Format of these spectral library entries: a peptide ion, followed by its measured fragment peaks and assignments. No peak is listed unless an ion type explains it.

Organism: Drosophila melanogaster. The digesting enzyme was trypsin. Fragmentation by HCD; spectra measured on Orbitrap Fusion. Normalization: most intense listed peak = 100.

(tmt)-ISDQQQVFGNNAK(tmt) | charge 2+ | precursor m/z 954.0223
230.17 100 (tag ion), 315.26 15 (a1), 343.25 24 (b1), 376.28 24 (y1), 430.29 11 (b2), 447.31 21 (y2), 545.31 65 (b3), 561.36 17 (y3), 673.37 12 (b4), 675.40 12 (y4),
732.42 17 (y5), 773.44 21 (a5), 801.43 31 (b5), 879.49 53 (y6), 901.49 12 (a6), 929.49 51 (b6), 978.56 13 (y7), 1028.56 36 (b7), 1106.62 14 (y8), 1346.69 10 (b10),
1362.73 10 (y10)
Assignment confidence: 99%

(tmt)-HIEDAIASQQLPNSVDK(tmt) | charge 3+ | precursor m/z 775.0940
110.07 46 (H immonium), 212.10 24 (int. PN), 216.10 27 (int. SQ), 230.17 45 (tag ion), 362.69 39 (b4++), 367.23 24 (b1), 376.27 66 (y1), 398.21 59 (b5++), 454.76 20 (b6++), 480.31 13 (b2),
491.30 45 (y2), 590.37 13 (y3), 677.40 25 (y4), 724.38 55 (b4), 791.45 12 (y5), 795.42 100 (b5), 888.50 96 (y6), 908.50 39 (b6), 979.54 27 (b7)
Assignment confidence: 99%